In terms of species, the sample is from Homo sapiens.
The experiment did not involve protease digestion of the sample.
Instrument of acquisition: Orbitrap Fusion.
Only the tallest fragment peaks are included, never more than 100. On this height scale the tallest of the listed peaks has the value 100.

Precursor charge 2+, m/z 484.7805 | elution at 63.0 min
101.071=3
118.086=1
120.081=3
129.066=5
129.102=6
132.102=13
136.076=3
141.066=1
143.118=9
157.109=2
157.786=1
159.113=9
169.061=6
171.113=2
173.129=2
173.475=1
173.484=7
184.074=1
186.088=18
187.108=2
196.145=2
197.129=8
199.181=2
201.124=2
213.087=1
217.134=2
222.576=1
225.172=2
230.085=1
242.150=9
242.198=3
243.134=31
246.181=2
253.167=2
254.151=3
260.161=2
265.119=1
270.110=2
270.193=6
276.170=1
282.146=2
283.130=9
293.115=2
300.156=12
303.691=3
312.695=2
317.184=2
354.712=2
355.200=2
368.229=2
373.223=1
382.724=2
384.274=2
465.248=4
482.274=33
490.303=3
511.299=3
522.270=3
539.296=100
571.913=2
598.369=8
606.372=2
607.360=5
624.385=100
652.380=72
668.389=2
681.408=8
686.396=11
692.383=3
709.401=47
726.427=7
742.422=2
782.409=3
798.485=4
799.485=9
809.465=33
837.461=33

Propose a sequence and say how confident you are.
{"RLPDGIGQL": "high, 99%"}

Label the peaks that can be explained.
101.071 immonium Q
132.102 y1
143.118 int. GI-28
171.113 int. GI
186.088 int. GQ
213.087 int. PD
242.150 y2-18
242.198 a2
243.134 y2-17
253.167 b2-17
260.161 y2
270.110 int. PDG
270.193 b2
300.156 y3-17
317.184 y3
465.248 b4-17
482.274 b4
511.299 a5
522.270 b5-17
539.296 b5
624.385 a6
652.380 b6
681.408 a7
709.401 b7
809.465 a8
837.461 b8

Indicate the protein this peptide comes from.
Protein scribble homolog (SCRIB, Q14160), residues 257 to 265.

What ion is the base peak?
m/z 539.296 is identified as b5, representing the first 5 residues (RLPDG), charge 1+.

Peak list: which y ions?
y1, y2 and y3.

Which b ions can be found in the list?
b2, b4, b5, b6, b7 and b8.